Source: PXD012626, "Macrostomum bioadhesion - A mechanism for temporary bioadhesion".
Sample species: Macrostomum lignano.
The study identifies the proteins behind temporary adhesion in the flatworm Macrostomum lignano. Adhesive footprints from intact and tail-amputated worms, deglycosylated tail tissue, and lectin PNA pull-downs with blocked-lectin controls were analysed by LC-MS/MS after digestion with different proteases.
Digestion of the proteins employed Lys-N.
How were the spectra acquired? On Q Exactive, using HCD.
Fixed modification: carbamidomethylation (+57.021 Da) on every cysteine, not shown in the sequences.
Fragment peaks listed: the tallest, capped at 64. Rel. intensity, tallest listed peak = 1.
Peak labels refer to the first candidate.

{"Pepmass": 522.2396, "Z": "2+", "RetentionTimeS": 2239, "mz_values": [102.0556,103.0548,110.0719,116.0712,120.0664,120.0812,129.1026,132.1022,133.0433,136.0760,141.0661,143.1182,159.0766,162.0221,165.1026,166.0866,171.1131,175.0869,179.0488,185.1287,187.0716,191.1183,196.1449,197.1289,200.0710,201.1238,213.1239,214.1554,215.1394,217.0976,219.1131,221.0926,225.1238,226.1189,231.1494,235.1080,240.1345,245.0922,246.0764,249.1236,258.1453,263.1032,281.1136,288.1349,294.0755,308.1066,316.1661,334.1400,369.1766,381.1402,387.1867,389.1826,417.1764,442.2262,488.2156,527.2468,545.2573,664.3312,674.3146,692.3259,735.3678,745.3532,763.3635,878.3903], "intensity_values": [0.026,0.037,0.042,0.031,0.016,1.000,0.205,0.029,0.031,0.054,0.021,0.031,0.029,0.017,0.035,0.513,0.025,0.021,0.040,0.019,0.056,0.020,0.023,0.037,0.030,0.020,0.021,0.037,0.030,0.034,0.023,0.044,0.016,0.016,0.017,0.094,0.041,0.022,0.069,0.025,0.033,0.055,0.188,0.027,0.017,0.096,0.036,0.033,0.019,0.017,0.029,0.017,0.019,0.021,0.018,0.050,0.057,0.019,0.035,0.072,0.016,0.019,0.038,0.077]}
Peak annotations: 166.0866 y1 +F, 281.1136 y2 +D, 258.1453 b2 +KE, 387.1867 b3 +E, 545.2573 b5 +GT, 692.3259 b6 +F, 763.3635 b7 +A, 878.3903 b8 +D, 263.1032 y2-H2O, 334.1400 y3-H2O, 240.1345 b2-H2O, 369.1766 b3-H2O, 527.2468 b5-H2O, 674.3146 b6-H2O, 745.3532 b7-H2O, 664.3312 a6, 735.3678 a7, 141.0661 GT-H2O internal, 159.0766 GT internal, 187.0716 EG internal, 191.1183 FA-CO internal, 219.1131 FA internal, 249.1236 TF internal, 102.0556 immonium E, 120.0812 immonium F
First choice: KEEGTFADF
Certainty: firm, 99%
Calculated mass: 1042.4607 Da; Mass error: +3.7 ppm; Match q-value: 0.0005; Order not shown by the fragments: K1-E2, G4-T5